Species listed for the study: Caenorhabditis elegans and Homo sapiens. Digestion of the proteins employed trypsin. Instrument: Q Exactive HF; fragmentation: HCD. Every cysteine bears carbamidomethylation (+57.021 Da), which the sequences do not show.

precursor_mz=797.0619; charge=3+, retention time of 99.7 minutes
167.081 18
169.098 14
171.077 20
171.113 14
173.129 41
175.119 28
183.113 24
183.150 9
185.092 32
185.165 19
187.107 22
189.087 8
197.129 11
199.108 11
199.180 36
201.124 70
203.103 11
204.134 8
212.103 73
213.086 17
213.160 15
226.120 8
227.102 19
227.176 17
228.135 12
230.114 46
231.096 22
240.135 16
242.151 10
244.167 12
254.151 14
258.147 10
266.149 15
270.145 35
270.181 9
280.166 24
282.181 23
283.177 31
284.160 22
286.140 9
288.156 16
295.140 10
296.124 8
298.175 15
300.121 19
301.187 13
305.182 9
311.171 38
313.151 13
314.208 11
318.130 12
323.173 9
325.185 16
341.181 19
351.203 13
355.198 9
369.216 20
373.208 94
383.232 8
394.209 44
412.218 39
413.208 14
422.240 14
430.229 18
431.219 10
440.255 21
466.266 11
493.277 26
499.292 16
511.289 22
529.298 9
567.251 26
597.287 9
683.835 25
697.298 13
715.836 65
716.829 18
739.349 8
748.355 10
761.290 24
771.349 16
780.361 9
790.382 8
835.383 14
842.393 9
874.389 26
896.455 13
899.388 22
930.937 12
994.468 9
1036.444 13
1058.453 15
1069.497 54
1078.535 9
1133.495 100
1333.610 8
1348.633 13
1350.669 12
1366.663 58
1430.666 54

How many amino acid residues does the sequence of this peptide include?
22 residues in total.

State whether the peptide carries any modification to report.
Yes, the peptide is modified: oxidation on M17.

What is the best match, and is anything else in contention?
AASVTVISTEPSLPHSM(ox)YEPEK, 99%

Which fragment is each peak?
y9 1133.50
y3 373.21
b3-H2O 212.10
y12++ 715.84
y12-CH4SO 1366.66
y12 1430.67
y9-CH4SO 1069.50
b3 230.11
b5-H2O 412.22
b4-H2O 311.17
int SVT-H2O 270.15
y15++ 874.39
y9++ 567.25
y12-CH4SO++ 683.84
int PSL-H2O 280.17
int PHSM(ox)YE 761.29
y3++ 187.11
y7 899.39
b6-H2O 511.29
int STE-H2O 300.12
b5 430.23
y13-H2O++ 771.35
int SVT 288.16
int PSL 298.18
y7-CH4SO 835.38
y8 1036.44
y16++ 930.94
int STE 318.13
int TVI 314.21
y2-H2O 258.15
y6-CH4SO 748.36
y13++ 780.36
y3-H2O 355.20
y15-CH4SO++ 842.39
b6 529.30
y11 1333.61

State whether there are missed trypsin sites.
No site was missed.

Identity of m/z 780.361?
The signal at m/z 780.361 corresponds to y13++, namely the last 13 residues (EPSLPHSMYEPEK), charge 2+.

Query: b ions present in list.
b3, b5 and b6.